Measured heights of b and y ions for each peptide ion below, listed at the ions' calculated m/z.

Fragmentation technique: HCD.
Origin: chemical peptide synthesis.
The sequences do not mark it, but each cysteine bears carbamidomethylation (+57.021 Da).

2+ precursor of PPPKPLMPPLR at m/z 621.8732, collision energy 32
> 175.119, 0.08 <y1>
> 195.113, 0.08 <b2>
> 412.247, 0.06 <y7(2+)>
> 420.261, 0.03 <b4>
> 476.294, 0.05 <y8(2+)>
> 482.309, 0.08 <y4>
> 524.820, 0.06 <y9(2+)>
> 573.347, 1.00 <y10(2+)>
> 613.349, 0.06 <y5>
> 726.433, 0.02 <y6>
> 761.438, 0.01 <b7>
> 823.486, 0.43 <y7>
> 951.581, 0.04 <y8>
> 1048.634, 0.31 <y9>
> 1145.686, 0.05 <y10>

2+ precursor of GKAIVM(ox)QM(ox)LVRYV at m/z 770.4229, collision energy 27
> 186.124, 0.73 <b2>
> 257.161, 0.45 <b3>
> 281.150, 0.09 <y2>
> 370.245, 0.61 <b4>
> 437.251, 1.00 <y3>
> 469.313, 0.36 <b5>
> 536.319, 0.27 <y4>
> 585.804, 0.07 <y9(2+)>
> 616.349, 0.10 <b6>
> 630.352, 0.63 <b11(2+)>
> 649.403, 0.19 <y5>
> 677.865, 0.06 <y11(2+)>
> 711.883, 0.38 <b12(2+)>
> 744.407, 0.14 <b7>
> 796.439, 0.21 <y6>
> 891.443, 0.08 <b8>
> 924.497, 0.33 <y7>
> 1004.527, 0.08 <b9>
> 1071.533, 0.50 <y8>
> 1103.595, 0.18 <b10>
> 1170.601, 0.63 <y9>
> 1283.685, 0.27 <y10>
> 1354.722, 0.24 <y11>

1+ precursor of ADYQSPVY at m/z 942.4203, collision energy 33
> 182.081, 0.07 <y1>
> 187.071, 0.06 <b2>
> 281.150, 0.26 <y2>
> 350.135, 0.23 <b3>
> 378.202, 1.00 <y3>
> 465.234, 0.41 <y4>
> 478.193, 0.11 <b4>
> 565.225, 0.27 <b5>
> 662.278, 0.04 <b6>
> 761.346, 0.04 <b7>

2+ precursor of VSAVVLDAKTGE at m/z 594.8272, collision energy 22
> 148.060, 0.05 <y1>
> 187.108, 0.15 <b2>
> 205.082, 0.06 <y2>
> 258.145, 0.26 <b3>
> 306.130, 0.09 <y3>
> 357.213, 0.79 <b4>
> 416.724, 0.03 <y8(2+)>
> 434.225, 0.11 <y4>
> 456.282, 0.40 <b5>
> 466.258, 0.03 <y9(2+)>
> 501.777, 0.06 <y10(2+)>
> 505.262, 0.18 <y5>
> 545.293, 0.03 <y11(2+)>
> 569.366, 0.17 <b6>
> 620.289, 0.60 <y6>
> 684.393, 0.06 <b7>
> 733.373, 0.95 <y7>
> 755.430, 0.05 <b8>
> 832.441, 1.00 <y8>
> 883.525, 0.03 <b9>
> 931.509, 0.21 <y9>
> 984.572, 0.06 <b10>
> 1002.547, 0.16 <y10>
> 1041.594, 0.04 <b11>
> 1089.579, 0.09 <y11>

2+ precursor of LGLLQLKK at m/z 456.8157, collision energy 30
> 147.113, 1.00 <y1>
> 171.113, 0.33 <b2>
> 275.208, 0.32 <y2>
> 284.197, 0.43 <b3>
> 371.763, 0.22 <y6(2+)>
> 388.292, 0.30 <y3>
> 397.281, 0.10 <b4>
> 400.274, 0.47 <y7(2+)>
> 516.350, 0.45 <y4>
> 525.340, 0.10 <b5>
> 629.434, 0.58 <y5>
> 742.519, 0.27 <y6>
> 799.540, 1.00 <y7>